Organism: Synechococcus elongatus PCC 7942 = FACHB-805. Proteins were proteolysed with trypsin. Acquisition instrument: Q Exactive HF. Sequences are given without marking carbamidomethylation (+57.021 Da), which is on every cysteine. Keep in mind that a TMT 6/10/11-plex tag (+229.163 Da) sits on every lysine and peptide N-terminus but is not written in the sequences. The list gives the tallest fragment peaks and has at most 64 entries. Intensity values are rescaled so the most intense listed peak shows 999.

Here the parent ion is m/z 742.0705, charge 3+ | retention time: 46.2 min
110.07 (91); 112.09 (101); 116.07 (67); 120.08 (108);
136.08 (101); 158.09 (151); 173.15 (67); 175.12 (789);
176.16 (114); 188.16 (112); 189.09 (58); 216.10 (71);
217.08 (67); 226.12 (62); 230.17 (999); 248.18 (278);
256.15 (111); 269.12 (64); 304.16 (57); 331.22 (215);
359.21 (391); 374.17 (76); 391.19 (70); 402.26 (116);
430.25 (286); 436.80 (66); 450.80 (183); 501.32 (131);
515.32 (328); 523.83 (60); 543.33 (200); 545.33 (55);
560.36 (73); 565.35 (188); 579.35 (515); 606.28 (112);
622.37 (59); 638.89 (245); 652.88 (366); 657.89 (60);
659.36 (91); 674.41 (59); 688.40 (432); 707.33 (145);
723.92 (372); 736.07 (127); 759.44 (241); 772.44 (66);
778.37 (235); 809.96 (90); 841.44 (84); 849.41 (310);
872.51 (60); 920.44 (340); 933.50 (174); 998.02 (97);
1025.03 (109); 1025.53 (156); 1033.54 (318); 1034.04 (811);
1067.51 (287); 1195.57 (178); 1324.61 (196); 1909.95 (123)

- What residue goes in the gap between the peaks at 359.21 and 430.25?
  Difference 71.04, in line with alanine (A) (residue mass 71.04).

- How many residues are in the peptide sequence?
  Its length is 16 residues.

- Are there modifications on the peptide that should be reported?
  Modifications to report: none.

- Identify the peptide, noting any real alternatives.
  {"EALKEQFAAATSQSER": "firm"}

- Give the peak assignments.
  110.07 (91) ?; 112.09 (101) imm R-17; 116.07 (67) ?; 120.08 (108) imm F;
136.08 (101) ?; 158.09 (151) y1-17; 173.15 (67) ?; 175.12 (789) y1;
176.16 (114) ?; 188.16 (112) ?; 189.09 (58) int. TS; 216.10 (71) int. SQ;
217.08 (67) int. SE; 226.12 (62) ?; 230.17 (999) tag ion; 248.18 (278) ?;
256.15 (111) ?; 269.12 (64) ?; 304.16 (57) y2; 331.22 (215) a1;
359.21 (391) b1; 374.17 (76) y3-17; 391.19 (70) y3; 402.26 (116) a2;
430.25 (286) b2; 436.80 (66) ?; 450.80 (183) b4^2+; 501.32 (131) ?;
515.32 (328) b5^2+; 523.83 (60) ?; 543.33 (200) b3; 545.33 (55) ?;
560.36 (73) ?; 565.35 (188) ?; 579.35 (515) b6^2+; 606.28 (112) y5;
622.37 (59) ?; 638.89 (245) ?; 652.88 (366) b7^2+; 657.89 (60) ?;
659.36 (91) ?; 674.41 (59) ?; 688.40 (432) b8^2+; 707.33 (145) y6;
723.92 (372) b9^2+; 736.07 (127) precursor-18^3+; 759.44 (241) b10^2+; 772.44 (66) ?;
778.37 (235) y7; 809.96 (90) b11^2+; 841.44 (84) y13^2+; 849.41 (310) y8;
872.51 (60) ?; 920.44 (340) y9; 933.50 (174) y15^2+; 998.02 (97) ?;
1025.03 (109) ?; 1025.53 (156) ?; 1033.54 (318) ?; 1034.04 (811) ?;
1067.51 (287) y10; 1195.57 (178) y11; 1324.61 (196) y12; 1909.95 (123) ?

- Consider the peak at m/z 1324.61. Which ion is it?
  m/z 1324.61 = y12; the last 12 residues (EQFAAATSQSER), charge 1+.

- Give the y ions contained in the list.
  y1, y2, y3, y5, y6, y7, y8, y9, y10, y11, y12, y13 and y15.

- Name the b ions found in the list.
  b1, b2, b3, b4, b5, b6, b7, b8, b9, b10 and b11.